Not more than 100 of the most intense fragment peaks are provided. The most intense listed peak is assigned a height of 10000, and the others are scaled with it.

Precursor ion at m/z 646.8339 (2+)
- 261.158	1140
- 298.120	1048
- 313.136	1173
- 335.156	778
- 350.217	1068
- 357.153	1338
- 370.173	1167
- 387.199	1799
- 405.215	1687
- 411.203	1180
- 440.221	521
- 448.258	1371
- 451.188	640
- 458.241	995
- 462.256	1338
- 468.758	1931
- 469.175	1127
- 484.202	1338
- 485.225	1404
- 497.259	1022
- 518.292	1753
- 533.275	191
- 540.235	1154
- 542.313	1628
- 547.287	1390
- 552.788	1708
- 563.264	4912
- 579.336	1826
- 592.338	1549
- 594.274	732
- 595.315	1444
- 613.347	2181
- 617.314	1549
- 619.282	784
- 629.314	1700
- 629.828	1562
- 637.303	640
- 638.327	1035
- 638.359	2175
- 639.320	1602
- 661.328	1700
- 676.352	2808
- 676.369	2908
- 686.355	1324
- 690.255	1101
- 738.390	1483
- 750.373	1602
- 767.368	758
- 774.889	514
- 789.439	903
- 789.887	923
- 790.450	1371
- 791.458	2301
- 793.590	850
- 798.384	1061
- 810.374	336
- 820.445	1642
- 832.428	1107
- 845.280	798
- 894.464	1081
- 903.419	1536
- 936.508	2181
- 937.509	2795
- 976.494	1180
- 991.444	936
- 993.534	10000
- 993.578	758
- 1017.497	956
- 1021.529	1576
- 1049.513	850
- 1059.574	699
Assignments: {"448.258": "y4", "676.369": "y6", "789.439": "y7", "936.508": "y8", "468.758": "y8++", "993.534": "y9", "357.153": "b3", "617.314": "b5", "1049.513": "b9", "552.788": "y10-NH3++", "638.327": "prec-NH3++"}
Top hit: [+57.0215]-NQGFILDGFPK, probability 70%
Measured neutral mass: 1291.653 Da

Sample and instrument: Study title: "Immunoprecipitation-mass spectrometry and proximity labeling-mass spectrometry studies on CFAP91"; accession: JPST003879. Organism: Mus musculus. The study asks which proteins interact with or lie close to the radial spoke 3 protein CFAP91 in mouse testis and sperm. Testis lysates from wild-type mice and from Cfap91 knockout mice rescued with a CFAP91-BioID2-3xFLAG transgene were immunoprecipitated with anti-FLAG. Sperm from the same genotypes were biotin-labelled and streptavidin pull-downs were analysed by LC-MS/MS. Proteins were subjected to digestion with trypsin.